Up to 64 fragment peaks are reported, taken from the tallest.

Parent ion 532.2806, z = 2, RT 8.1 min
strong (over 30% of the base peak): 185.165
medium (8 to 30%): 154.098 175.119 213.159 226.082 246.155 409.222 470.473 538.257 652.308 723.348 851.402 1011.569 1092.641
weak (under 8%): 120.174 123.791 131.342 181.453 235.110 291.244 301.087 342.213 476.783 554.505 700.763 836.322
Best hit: LVQANEYAR
Probability correct: 0.99
PTMs: none | Chemical formula: C46H74N14O15 | Monoisotopic mass: 1062.5458 Da | Error: +0.8 ppm | Cleavages seen: 7 of 8 | Measured neutral mass: 1062.547 Da | Order not fixed by the main ion series: L1-V2
Peaks accounted for: 175.12 y1+ | 246.16 y2+ | 409.22 y3+ | 538.26 y4+ | 652.31 y5+ | 723.35 y6+ | 851.40 y7+ | 213.16 b2+ | 185.17 a2+

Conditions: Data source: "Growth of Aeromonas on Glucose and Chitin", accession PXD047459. The study's record names Aeromonas bestiarum and Aeromonas rivuli. Conditions of this sample: strain: DSM 13956; material: culture supernatant (secretome); medium: M9 minimal medium with amorphous chitin 0.5 g/L. The digest was prepared with trypsin. Mass spectrometer Q Exactive HF, fragmentation HCD.